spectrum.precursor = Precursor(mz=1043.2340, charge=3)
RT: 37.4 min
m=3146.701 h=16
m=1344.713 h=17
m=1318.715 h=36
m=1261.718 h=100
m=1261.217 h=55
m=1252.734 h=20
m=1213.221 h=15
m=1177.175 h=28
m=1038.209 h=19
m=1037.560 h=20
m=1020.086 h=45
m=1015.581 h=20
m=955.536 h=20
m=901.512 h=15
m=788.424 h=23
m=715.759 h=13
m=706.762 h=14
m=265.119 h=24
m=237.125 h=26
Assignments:
* 237.125 = a(2)+
* 265.119 = b(2)+
* 788.424 = y(8)+
* 901.512 = y(9)+
* 1020.086 = y(19)++
* 1037.560 = precursor-NH3+++
* 1177.175 = y(22)++
* 1261.217 = y(24)++
* 1261.718 = y(24)++ iso1
* 1344.713 = y(13)+
Peptide matches:
1. TYLDNPASNIPLDKIKNSELIGDLGSALR (fairly high)
Theoretical neutral mass: 3126.6561 Da
Error: +7.7 ppm
Explained intensity: 67%
Backbone bonds with an ion: 7 of 28
Taxon: Acididesulfobacillus acetoxydans

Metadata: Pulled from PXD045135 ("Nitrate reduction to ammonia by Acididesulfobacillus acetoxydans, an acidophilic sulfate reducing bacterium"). The biological material was derived from Acididesulfobacillus acetoxydans. Sample conditions: strain: DSM 29876; material: cells; medium: anoxic basal medium with glycerol and yeast extract; time: mid-exponential phase; treatment: nitrate as electron acceptor (20 mM nitrate). Proteins were proteolysed with trypsin. Fragmentation by HCD; spectra measured on Orbitrap Exploris 480.